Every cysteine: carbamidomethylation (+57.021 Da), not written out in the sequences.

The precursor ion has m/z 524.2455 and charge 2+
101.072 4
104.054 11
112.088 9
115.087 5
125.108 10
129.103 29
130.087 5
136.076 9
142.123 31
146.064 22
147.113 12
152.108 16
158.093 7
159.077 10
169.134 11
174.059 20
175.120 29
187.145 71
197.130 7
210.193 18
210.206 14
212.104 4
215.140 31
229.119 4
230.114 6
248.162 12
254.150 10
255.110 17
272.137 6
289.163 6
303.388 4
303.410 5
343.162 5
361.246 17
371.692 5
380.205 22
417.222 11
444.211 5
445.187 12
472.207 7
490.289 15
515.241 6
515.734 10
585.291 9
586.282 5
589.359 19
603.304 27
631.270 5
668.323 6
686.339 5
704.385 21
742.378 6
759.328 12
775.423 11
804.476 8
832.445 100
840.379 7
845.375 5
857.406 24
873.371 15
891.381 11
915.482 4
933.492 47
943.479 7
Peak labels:
y1 +R 175.120
y2 +N 289.163
y3 +Q 417.222
y4 +W 603.304
y5++ +R 380.205
b1 +[Acetyl]-M 174.059
b3 +DR 445.187
b4 +W 631.270
b5 +Q 759.328
b6 +N 873.371
y1-NH3 158.093
y2-NH3 272.137
y4-H2O 585.291
y4-NH3 586.282
y5-NH3 742.378
y5-NH3++ 371.692
y6-NH3 857.406
a1 146.064
a6 845.375
precursor-H2O++ 515.241
precursor-NH3++ 515.734
Imm-Q 101.072
Imm-M 104.054
Imm-R-NH3 112.088
Possible peptides:
#1 [Acetyl]-MDRWQNR - 99%
Molecular formula: C43H66N16O13S | Calculated monoisotopic mass: 1046.4716 Da | Bond coverage: 6 of 6 | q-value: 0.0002 | Order taken from the database: none
Probably mixed in: LTGADVELTK, charge 2, m/z 523.79; its peaks: y1 147.113, b2 215.140, y2 248.162, y3 361.246, y4 490.289, y5 589.359, b7 686.339, y6 704.385, y7 775.423, y8 832.445, y9 933.492

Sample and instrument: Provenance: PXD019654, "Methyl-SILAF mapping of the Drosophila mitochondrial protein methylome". Sampled organism(s): Drosophila melanogaster. Protein cleavage by trypsin. Fragmentation type: HCD.